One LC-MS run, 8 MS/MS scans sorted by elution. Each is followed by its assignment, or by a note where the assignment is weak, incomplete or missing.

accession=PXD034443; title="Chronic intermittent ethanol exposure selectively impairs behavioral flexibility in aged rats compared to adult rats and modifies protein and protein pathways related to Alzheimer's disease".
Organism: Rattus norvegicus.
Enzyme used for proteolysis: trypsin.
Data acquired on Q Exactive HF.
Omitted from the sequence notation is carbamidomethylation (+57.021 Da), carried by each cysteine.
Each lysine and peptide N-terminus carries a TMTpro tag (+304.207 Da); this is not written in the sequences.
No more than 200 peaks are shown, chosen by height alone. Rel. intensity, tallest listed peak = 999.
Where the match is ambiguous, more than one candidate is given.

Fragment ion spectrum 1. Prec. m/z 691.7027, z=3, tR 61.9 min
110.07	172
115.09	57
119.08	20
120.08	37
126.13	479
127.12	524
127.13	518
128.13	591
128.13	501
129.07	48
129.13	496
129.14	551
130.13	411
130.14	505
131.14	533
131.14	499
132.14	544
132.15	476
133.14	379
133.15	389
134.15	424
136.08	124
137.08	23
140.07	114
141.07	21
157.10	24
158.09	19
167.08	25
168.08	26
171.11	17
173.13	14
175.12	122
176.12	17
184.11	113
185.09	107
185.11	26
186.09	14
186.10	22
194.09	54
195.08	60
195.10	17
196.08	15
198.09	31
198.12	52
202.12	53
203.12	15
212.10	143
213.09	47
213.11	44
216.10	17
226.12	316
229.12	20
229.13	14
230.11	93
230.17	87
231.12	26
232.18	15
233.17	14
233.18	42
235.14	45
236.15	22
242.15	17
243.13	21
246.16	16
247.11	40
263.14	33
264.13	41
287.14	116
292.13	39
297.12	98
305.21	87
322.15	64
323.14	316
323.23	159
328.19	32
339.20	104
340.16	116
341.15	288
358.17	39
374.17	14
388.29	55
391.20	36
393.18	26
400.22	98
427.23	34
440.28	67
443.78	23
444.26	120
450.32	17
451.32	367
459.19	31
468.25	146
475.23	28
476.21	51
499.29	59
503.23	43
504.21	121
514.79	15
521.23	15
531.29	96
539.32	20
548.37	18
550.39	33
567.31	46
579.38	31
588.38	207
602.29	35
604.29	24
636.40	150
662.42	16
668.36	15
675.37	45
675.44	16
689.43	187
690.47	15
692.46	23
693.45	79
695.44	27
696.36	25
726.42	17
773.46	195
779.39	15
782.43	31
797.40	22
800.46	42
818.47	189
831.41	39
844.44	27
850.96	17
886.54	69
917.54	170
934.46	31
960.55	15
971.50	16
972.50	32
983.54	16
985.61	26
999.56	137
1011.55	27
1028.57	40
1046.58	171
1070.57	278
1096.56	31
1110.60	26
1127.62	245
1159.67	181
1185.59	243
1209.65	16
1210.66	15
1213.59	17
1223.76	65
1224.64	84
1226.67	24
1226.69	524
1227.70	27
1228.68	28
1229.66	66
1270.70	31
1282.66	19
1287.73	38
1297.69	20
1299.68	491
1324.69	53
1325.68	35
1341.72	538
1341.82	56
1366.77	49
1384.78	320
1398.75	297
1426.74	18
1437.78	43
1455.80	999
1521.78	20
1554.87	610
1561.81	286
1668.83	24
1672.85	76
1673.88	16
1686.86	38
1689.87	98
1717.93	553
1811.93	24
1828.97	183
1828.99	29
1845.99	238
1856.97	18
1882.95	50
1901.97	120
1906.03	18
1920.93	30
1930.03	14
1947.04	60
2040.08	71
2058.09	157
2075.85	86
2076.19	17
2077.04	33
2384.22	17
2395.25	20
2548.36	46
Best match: no confident match

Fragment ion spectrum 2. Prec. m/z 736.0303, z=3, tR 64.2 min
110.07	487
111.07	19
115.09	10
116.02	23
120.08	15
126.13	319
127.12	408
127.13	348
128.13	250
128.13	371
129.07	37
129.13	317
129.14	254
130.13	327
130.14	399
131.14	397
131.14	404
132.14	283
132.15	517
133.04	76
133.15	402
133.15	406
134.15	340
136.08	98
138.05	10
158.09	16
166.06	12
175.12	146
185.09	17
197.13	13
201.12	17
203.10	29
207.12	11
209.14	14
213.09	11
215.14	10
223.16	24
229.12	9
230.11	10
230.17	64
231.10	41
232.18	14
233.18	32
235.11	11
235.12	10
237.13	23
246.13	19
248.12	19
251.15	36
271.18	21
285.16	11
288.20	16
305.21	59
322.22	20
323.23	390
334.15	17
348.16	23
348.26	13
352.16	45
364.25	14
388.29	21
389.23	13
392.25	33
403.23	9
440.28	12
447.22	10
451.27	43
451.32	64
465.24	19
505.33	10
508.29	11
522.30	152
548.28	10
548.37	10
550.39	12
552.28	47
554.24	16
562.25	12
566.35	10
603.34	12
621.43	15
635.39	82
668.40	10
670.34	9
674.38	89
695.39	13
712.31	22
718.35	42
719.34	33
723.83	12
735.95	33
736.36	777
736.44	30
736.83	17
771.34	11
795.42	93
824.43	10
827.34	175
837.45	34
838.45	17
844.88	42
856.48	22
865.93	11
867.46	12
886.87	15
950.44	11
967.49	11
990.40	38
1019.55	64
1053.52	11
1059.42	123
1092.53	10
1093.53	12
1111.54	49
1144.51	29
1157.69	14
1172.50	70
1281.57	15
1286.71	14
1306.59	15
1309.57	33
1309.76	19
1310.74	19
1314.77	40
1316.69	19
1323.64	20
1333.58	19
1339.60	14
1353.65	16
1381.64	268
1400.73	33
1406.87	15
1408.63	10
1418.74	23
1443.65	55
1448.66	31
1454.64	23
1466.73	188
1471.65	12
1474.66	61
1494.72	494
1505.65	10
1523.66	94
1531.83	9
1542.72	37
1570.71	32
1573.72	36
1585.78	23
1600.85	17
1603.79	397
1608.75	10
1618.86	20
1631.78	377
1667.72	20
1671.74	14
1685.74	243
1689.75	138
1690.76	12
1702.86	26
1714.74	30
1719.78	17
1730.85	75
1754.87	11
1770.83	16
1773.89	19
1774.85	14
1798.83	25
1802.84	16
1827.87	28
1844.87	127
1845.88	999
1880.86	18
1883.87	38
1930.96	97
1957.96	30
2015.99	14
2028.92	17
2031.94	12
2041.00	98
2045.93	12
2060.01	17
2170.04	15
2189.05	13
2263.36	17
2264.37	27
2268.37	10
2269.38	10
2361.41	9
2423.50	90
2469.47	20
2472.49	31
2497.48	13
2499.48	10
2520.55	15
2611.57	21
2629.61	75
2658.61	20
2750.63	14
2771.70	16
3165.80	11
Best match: unidentified

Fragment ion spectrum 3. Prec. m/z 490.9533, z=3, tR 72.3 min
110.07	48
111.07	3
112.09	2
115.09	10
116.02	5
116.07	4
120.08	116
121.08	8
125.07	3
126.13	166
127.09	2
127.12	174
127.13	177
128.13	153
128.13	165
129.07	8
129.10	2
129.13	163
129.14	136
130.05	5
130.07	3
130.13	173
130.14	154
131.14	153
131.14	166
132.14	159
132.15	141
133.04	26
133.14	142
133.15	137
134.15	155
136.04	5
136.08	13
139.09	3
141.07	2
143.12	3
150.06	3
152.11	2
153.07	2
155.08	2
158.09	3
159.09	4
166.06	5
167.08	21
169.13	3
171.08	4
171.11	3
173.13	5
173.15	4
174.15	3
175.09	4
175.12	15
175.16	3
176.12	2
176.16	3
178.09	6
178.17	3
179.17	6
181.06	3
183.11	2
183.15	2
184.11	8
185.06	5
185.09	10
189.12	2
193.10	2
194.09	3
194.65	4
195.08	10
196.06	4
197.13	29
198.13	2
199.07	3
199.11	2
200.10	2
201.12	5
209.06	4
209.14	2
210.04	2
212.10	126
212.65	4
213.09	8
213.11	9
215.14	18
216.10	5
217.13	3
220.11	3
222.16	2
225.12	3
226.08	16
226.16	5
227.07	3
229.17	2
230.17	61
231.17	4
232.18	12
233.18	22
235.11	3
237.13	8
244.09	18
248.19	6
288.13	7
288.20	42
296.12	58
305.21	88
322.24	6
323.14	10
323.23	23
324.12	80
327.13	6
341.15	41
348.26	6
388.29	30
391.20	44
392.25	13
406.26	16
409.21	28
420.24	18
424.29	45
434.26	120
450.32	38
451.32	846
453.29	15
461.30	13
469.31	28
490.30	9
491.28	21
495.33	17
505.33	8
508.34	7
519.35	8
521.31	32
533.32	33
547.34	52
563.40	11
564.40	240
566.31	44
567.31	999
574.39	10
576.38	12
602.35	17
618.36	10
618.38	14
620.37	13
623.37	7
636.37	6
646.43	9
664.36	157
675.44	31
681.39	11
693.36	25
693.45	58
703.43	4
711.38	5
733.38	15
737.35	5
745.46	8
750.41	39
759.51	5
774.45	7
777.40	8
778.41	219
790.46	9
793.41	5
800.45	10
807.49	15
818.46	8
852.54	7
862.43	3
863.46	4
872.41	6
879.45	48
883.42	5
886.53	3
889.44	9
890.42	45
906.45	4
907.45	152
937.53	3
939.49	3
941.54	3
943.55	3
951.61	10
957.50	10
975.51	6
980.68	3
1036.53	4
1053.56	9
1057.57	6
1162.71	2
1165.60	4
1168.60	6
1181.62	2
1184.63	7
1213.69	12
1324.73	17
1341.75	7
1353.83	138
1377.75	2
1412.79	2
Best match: FDPNEIK, likely, 80%
Labelled peaks: 451.32 [y1+], 226.16 [y1++], 564.40 [y2+], 693.45 [y3+], 807.49 [y4+], 567.31 [b2+], 664.36 [b3+], 778.41 [b4+], 907.45 [b5+], 675.44 [y3-H2O+], 790.46 [y4-NH3+], 886.53 [y5-H2O+], 889.44 [b5-H2O+], 890.42 [b5-NH3+], 424.29 [a1+], 636.37 [a3+], 750.41 [a4+], 879.45 [a5+], 184.11 [int PN-CO], 185.09 [int DP-CO], 212.10 [int PN], 213.09 [int DP], 216.10 [int NE-CO], 226.08 [int NE-H2O], 244.09 [int NE], 323.14 [int PNE-H2O], 327.13 [int DPN], 341.15 [int PNE], 120.08 [F immonium], 305.21 [cleaved tag], 126.13 [tag reporter], 127.12 [tag reporter], 127.13 [tag reporter], 128.13 [tag reporter], 128.13 [tag reporter], 129.13 [tag reporter], 129.14 [tag reporter], 130.13 [tag reporter], 130.14 [tag reporter], 131.14 [tag reporter], 131.14 [tag reporter], 132.14 [tag reporter], 132.15 [tag reporter], 133.14 [tag reporter], 133.15 [tag reporter], 134.15 [tag reporter], 121.08 [F immonium isotope], 213.11 [int PN isotope]

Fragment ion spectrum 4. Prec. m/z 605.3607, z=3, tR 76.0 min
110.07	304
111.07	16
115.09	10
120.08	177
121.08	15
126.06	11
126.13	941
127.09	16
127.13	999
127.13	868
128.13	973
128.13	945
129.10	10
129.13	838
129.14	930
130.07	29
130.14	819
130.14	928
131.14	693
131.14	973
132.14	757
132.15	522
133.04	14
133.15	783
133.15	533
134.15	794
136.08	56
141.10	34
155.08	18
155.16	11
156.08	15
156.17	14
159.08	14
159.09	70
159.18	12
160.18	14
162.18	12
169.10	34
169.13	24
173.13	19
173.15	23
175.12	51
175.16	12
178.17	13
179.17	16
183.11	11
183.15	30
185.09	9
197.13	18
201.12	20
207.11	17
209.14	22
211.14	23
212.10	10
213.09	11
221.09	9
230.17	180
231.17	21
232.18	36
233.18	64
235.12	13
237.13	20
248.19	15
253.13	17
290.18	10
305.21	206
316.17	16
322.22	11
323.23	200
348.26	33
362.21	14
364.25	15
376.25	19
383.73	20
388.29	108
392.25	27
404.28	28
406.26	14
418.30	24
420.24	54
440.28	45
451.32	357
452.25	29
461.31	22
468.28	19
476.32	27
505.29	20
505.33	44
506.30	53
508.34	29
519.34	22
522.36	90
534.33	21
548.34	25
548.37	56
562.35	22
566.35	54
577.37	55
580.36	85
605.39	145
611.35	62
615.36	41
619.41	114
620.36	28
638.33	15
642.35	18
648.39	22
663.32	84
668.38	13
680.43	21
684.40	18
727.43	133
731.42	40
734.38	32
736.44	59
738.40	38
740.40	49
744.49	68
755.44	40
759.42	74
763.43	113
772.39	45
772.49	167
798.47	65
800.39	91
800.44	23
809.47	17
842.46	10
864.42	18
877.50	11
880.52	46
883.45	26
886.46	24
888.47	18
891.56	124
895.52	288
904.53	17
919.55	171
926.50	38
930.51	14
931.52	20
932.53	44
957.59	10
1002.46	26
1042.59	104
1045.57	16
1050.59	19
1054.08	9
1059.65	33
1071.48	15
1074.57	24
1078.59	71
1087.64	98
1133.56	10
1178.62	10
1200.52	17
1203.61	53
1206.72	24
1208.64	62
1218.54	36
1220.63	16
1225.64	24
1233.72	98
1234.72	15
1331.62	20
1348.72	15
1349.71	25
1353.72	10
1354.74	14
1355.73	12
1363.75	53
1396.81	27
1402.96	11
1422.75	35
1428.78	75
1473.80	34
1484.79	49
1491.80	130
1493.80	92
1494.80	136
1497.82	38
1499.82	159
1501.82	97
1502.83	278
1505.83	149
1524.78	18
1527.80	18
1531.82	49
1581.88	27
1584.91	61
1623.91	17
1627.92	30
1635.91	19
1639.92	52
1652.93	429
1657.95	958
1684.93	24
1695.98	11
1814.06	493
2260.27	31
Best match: unidentified

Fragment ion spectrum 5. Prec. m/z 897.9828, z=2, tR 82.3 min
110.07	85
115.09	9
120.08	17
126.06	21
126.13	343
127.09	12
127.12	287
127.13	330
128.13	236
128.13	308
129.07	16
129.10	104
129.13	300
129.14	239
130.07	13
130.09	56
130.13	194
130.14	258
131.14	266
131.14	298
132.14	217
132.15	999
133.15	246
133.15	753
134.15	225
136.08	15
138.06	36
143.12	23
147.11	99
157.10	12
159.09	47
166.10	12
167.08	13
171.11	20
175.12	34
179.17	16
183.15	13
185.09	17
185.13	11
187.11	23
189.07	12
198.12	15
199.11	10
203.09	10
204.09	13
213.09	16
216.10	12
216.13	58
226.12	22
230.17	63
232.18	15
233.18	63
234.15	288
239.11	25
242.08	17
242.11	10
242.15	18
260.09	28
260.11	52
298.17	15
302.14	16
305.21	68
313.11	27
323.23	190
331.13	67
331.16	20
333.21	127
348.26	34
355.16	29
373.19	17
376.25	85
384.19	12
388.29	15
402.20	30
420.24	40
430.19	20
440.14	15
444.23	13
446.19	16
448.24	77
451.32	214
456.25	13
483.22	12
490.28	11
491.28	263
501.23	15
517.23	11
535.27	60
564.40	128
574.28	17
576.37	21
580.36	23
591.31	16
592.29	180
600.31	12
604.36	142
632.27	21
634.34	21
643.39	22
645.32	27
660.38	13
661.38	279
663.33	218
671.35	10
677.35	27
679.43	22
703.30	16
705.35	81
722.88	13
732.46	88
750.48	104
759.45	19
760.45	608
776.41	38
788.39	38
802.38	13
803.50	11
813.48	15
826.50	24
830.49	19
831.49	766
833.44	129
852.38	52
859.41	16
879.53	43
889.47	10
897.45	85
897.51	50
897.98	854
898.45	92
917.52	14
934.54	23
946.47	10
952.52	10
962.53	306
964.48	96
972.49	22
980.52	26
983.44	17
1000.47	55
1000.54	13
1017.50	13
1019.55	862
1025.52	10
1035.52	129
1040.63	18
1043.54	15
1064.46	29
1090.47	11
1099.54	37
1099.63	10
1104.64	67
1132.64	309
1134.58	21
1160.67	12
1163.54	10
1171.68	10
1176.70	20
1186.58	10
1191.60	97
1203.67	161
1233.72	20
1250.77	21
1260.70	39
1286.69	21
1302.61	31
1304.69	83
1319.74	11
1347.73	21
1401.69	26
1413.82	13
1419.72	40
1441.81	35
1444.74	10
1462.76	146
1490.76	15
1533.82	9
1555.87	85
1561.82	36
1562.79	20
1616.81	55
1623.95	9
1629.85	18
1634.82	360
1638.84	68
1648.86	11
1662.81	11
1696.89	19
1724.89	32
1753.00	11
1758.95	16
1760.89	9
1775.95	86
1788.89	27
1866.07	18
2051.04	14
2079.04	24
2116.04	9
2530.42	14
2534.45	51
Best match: no peptide assigned

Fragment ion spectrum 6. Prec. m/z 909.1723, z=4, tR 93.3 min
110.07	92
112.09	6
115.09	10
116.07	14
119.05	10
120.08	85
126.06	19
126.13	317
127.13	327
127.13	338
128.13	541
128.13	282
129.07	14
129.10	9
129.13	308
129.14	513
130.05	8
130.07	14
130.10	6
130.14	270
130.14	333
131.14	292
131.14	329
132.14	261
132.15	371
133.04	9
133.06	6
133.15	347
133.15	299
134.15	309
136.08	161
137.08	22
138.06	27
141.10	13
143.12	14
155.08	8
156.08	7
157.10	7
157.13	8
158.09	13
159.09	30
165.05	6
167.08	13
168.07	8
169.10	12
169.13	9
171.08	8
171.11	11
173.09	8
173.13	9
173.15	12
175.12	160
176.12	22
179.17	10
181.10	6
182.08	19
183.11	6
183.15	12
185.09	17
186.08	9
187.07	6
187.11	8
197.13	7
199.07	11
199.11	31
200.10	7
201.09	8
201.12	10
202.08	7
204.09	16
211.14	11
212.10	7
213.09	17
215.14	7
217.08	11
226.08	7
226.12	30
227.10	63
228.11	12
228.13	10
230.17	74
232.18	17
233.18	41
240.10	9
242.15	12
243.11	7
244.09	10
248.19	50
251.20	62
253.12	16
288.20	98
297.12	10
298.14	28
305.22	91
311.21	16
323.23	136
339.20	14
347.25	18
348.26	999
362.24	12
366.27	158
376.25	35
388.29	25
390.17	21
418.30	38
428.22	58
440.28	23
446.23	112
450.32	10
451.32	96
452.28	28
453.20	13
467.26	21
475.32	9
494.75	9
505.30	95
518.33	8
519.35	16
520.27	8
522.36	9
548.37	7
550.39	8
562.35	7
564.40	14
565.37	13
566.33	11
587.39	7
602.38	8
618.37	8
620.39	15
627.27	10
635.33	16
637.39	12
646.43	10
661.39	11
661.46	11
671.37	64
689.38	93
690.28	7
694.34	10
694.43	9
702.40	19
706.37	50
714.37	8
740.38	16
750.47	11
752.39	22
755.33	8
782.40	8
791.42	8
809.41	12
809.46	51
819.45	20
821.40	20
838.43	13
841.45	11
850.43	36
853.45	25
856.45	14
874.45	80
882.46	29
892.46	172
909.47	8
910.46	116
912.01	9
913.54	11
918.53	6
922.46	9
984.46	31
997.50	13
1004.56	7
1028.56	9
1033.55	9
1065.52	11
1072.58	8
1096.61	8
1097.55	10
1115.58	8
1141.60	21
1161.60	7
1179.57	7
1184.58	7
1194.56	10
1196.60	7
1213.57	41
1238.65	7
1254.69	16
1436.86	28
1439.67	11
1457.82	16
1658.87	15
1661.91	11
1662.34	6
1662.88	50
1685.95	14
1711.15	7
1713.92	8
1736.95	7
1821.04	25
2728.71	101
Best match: no peptide assigned

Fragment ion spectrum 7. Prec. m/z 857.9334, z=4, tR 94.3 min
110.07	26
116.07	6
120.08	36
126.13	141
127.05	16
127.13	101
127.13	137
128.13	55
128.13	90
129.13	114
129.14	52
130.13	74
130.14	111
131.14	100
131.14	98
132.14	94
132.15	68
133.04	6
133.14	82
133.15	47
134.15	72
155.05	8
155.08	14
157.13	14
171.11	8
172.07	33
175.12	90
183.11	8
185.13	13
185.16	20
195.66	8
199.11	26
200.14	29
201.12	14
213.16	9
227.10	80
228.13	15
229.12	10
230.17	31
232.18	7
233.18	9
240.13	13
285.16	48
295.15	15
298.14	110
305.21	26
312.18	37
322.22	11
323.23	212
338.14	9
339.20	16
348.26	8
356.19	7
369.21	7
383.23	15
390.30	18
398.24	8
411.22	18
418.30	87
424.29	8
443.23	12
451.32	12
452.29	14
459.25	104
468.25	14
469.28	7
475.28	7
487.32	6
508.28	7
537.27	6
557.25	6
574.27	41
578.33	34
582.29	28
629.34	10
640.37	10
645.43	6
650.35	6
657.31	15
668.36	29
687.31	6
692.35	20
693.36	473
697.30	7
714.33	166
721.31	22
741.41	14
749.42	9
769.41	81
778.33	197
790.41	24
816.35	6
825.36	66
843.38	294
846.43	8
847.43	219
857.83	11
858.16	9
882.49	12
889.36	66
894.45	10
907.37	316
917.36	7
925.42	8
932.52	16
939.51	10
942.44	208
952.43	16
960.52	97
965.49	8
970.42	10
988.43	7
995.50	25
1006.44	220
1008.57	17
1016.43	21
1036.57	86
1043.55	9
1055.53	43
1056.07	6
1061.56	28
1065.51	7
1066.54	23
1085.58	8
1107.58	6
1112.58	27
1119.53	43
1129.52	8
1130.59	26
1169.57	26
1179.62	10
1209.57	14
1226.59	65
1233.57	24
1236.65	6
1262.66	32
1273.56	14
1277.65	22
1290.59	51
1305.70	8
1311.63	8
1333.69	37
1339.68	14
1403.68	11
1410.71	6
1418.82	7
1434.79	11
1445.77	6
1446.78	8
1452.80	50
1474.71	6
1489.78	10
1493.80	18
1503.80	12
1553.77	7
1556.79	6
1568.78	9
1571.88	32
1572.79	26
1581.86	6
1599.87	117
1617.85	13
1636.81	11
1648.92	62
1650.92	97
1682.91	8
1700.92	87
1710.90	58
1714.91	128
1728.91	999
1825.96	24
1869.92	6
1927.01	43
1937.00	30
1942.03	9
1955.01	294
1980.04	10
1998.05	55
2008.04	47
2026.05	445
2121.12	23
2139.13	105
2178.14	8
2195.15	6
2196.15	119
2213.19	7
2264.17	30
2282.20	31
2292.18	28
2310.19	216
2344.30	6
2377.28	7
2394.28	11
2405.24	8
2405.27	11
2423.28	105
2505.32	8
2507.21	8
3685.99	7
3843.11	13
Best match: unknown

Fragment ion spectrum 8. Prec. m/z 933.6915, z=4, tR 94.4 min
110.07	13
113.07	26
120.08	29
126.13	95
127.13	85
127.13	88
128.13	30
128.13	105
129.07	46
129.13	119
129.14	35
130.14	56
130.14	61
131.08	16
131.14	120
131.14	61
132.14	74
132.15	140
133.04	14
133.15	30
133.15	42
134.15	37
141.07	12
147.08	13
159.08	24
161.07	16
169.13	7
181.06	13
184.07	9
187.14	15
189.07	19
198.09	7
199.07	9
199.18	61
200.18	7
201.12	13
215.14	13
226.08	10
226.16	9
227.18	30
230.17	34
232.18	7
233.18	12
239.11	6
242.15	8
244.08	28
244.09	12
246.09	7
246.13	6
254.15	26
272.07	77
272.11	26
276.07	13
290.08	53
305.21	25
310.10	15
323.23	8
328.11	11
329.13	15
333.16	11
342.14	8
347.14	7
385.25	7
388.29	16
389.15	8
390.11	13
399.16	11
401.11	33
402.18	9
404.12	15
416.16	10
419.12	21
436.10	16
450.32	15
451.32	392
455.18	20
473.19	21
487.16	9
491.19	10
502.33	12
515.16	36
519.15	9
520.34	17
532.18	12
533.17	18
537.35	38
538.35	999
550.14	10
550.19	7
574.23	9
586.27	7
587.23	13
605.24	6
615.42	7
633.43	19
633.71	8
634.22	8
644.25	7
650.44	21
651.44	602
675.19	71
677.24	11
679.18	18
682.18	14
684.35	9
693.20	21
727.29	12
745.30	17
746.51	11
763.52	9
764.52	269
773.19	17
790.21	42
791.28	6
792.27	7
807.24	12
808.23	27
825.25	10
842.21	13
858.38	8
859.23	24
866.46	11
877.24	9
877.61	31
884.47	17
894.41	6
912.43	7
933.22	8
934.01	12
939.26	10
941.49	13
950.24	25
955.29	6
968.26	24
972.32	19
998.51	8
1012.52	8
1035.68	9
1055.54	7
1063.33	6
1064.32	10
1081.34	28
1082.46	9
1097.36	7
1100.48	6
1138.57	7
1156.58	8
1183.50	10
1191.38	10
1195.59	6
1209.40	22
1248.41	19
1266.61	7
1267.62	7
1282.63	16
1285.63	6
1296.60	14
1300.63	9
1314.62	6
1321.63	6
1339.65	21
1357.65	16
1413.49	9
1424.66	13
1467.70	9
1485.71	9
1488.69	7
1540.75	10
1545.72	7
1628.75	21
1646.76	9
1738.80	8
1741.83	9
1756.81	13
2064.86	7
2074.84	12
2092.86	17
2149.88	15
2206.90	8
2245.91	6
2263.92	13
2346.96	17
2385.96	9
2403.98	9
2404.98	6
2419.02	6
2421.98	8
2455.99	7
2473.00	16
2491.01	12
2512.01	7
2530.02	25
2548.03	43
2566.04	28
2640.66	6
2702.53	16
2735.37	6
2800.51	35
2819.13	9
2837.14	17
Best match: no reliable match